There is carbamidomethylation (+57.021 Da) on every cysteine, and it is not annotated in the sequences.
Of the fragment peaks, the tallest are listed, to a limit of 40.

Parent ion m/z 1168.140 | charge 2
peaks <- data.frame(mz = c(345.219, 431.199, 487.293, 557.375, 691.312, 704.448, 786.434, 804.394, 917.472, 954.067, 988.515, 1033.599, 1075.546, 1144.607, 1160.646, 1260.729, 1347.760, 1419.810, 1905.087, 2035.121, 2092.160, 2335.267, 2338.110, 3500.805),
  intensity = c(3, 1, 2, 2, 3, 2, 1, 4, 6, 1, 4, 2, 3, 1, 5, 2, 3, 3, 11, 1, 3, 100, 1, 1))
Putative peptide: IMGEPYLLASVQTDLFLVGLR
Reliability: high, 99%
Also possible: nothing close
Molecular formula: C108H175N25O30S
Matched intensity: 88%
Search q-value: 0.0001
Order not shown by the fragments: I1-E4, P5-Y6, V11-Q12, T13-L15, L17-V18, G19-R21
What each peak is:
- y3, 345.219
- b4, 431.199
- int(PYLL), 487.293
- y5, 557.375
- b6, 691.312
- y6, 704.448
- b7, 804.394
- b8, 917.472
- b9, 988.515
- y9, 1033.599
- b10, 1075.546
- y11, 1260.729
- y12, 1347.760
- y17, 1905.087
- prec, 2335.267

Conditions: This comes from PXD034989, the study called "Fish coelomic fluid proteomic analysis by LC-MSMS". The digestion used trypsin. For these measurements the instrument was timsTOF Pro.